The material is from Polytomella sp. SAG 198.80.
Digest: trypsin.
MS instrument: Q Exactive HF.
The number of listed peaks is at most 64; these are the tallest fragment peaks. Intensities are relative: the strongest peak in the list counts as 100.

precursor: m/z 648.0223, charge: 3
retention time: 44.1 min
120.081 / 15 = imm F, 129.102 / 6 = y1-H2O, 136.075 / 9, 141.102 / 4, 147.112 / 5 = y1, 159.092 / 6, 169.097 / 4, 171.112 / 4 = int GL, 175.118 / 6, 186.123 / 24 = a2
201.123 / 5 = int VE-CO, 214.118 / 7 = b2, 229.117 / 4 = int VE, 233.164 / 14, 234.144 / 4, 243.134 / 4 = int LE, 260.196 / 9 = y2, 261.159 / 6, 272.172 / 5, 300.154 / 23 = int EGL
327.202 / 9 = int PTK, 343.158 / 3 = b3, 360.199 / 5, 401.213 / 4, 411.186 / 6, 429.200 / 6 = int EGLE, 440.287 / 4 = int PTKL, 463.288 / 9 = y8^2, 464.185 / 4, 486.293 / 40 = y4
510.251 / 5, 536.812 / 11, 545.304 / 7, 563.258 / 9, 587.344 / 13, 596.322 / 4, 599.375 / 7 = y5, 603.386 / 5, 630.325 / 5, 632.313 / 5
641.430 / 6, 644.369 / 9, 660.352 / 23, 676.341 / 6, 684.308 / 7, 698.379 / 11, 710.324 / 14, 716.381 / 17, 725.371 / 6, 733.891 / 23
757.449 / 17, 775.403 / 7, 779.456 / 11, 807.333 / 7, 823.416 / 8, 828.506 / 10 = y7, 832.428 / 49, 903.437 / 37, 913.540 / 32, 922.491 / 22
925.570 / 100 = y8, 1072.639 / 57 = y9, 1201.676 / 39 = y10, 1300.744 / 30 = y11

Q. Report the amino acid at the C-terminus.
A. Lysine (K)

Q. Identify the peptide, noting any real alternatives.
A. {"NVEGLEVEFPTKLPELK": "99%"}

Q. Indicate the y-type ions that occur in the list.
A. y1, y2, y4, y5, y7, y8, y9, y10 and y11.

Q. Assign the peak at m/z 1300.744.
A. Ion y11 is the peak at m/z 1300.744: the last 11 residues (VEFPTKLPELK), charge 1+.